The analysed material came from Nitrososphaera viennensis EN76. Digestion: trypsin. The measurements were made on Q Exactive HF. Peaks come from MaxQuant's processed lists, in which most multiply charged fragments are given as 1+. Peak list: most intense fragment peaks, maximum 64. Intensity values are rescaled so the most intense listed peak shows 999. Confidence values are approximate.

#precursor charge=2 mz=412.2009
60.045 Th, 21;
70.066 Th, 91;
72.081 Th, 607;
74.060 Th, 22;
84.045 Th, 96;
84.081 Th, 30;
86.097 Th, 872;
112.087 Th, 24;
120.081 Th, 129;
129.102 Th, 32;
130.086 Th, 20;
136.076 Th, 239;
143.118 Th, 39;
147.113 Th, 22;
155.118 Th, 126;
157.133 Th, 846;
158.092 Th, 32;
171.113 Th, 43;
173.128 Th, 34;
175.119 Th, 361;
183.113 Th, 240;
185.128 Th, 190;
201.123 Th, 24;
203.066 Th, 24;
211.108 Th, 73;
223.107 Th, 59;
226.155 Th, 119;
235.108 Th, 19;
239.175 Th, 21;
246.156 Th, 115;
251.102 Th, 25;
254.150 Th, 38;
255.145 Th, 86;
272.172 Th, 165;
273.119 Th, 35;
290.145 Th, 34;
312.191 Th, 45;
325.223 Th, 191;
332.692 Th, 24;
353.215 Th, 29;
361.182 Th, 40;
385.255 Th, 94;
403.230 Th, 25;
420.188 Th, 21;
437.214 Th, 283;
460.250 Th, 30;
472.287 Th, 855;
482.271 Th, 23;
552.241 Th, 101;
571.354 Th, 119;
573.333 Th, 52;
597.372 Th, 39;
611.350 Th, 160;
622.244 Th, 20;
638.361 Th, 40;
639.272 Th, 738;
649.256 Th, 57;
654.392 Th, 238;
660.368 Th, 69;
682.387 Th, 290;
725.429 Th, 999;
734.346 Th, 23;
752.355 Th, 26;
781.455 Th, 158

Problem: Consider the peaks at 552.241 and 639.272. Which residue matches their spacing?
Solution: With a residue mass of 87.032, serine (S) matches the gap of 87.031.

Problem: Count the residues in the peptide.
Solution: Its length is 7 residues.

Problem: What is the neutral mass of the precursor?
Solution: Using (m/z − 1.00728) × 2, the mass is 822.387 Da.

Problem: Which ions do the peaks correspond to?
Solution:
m/z 175.12: y1
m/z 290.15: y2
m/z 437.21: y3
m/z 552.24: y4
m/z 639.27: y5
m/z 752.36: y6
m/z 185.13: b2
m/z 158.09: y1-NH3
m/z 273.12: y2-NH3
m/z 420.19: y3-NH3
m/z 622.24: y5-NH3
m/z 734.35: y6-H2O
m/z 254.15: b3-H2O
m/z 157.13: a2
m/z 60.05: imm. S
m/z 86.10: imm. L/I
m/z 112.09: imm. R-NH3
m/z 120.08: imm. F

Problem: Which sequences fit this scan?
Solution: ALSDFDR
Reliability: 99%
Could also be: none

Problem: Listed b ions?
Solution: b2.

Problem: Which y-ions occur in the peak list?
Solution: y1, y2, y3, y4, y5 and y6.

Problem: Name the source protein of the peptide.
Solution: Uncharacterized protein (NVIE_028080, A0A060HKP0), residues 257 to 263.